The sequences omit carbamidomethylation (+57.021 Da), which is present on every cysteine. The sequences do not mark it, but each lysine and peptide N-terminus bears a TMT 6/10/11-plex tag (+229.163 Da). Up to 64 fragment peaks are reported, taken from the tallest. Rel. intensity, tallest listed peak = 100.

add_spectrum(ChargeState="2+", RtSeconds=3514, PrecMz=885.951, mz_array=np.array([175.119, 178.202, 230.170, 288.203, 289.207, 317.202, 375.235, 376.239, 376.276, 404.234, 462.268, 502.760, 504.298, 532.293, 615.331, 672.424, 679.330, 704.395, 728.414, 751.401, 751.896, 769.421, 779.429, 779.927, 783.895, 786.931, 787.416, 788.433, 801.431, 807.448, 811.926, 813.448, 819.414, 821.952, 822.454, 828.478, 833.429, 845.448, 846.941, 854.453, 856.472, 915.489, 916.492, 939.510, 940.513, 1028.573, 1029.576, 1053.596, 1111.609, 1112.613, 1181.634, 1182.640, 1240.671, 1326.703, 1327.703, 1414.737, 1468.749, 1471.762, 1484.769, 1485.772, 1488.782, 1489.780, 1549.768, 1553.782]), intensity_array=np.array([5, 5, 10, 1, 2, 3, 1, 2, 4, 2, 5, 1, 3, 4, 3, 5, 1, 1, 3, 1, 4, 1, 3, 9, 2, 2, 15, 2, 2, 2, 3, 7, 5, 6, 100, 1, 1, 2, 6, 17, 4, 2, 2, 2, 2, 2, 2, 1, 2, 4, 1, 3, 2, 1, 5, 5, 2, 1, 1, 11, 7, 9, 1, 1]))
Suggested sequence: SSQM[Oxidation]LQM[Oxidation]LESSLR 90%
Chemical formula: C69[13C]4H128N19[15N]O26S2; Explained intensity: 17%; Bond coverage: 9 of 12; From protein: Glycine N-acyltransferase-like protein (Gm4952, Q5FW57); Position in protein: 6-18; Taxon: Mus musculus; Neutral mass: 1769.887 Da; Order not shown by the fragments: L5-M7, L8-E9
Annotation: whole tag 230.170, y4 462.268, y1 175.119, b3 532.293, b6-CH4SO 856.472, b1 317.202, b5-CH4SO 728.414, a3 504.298, b4-CH4SO 615.331, b2 404.234, a1 289.207, a2 376.239, y8-CH4SO M+1 916.492, y8-CH4SO 915.489, y9-CH4SO 1028.573, y6 704.395, y3 375.235, b4 679.330, y2 288.203

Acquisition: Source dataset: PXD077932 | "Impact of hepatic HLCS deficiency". The material is from Mus musculus. Sample conditions: run type: fraction series; material: liver; genotype: Hlcs floxed; time: 24 h fasted; tmt mix: eGFP-injected control and iCre-injected Hlcs liver knockout; fraction: 15. Cleaved with trypsin. Mass spectrometer Orbitrap Fusion Lumos, fragmentation HCD.